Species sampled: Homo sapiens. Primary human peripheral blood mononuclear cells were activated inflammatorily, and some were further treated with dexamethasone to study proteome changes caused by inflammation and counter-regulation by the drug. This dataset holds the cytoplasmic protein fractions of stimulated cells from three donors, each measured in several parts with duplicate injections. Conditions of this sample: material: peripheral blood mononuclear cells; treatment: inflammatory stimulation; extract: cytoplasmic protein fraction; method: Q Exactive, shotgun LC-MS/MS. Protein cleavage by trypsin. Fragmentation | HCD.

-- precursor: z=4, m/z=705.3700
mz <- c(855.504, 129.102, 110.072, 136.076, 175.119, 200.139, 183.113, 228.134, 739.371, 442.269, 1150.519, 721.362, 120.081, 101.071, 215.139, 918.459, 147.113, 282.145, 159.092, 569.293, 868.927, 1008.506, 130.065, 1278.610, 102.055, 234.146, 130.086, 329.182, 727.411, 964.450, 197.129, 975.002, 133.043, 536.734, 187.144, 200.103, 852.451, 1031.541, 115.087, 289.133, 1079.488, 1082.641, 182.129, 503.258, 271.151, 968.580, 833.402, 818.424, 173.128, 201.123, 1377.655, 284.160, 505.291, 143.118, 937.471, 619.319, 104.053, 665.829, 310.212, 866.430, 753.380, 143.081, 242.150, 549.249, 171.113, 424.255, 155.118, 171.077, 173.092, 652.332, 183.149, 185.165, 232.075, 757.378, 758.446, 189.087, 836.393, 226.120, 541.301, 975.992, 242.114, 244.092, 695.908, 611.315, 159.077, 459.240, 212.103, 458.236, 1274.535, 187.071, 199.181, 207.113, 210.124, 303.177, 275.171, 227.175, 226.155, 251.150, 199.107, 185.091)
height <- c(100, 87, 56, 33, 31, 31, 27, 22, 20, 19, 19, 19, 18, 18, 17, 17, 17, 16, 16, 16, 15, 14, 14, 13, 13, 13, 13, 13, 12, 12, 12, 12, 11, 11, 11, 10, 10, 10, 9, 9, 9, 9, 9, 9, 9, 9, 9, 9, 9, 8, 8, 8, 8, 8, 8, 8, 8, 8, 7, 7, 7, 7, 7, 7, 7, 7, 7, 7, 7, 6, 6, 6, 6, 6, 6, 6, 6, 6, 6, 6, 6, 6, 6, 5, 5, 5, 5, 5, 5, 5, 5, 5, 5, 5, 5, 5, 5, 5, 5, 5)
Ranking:
- QVAASTAQLLVAC(+57.02)KVKADQDSEAMKR | secure
Modified residues: carbamidomethylation on C13
Chemical formula: C117H204N36O40S2
Matched intensity: 31%
Backbone bonds with an ion: 15 of 25
From protein: Talin-1 (TLN1, Q9Y490)
Protein positions: 2430-2455
Taxon: Homo sapiens
Measured neutral mass: 2817.451 Da
Order not fixed by the main ion series: Q1-V2, A3-Q8, K14-V15, S21-E22, A23-K25
What each peak is:
- y1 +R, 175.119
- y4 +AMK, 505.291
- y6 +SE, 721.362
- y7 +D, 836.393
- y8 +Q, 964.450
- y9 +D, 1079.488
- y10 +A, 1150.519
- y11 +K, 1278.610
- y13^2 +KV, 753.380
- y14^2 +C(+57.02), 833.402
- y15^2 +A, 868.927
- y16^2 +V, 918.459
- y17^2 +L, 975.002
- y18^2 +L, 1031.541
- b2 +QV, 228.134
- b8, 757.378
- b2-H2O, 210.124
- b3-NH3, 282.145
- b7-H2O, 611.315
- b8-H2O, 739.371
- b9-H2O, 852.451
- a1, 101.071
- a2, 200.139
- internal VAA, 242.150
- internal VAAS, 329.182
- internal VAC(+57.02)K, 459.240
- imm. E, 102.055
- imm. M, 104.053
- imm. C(cam), 133.043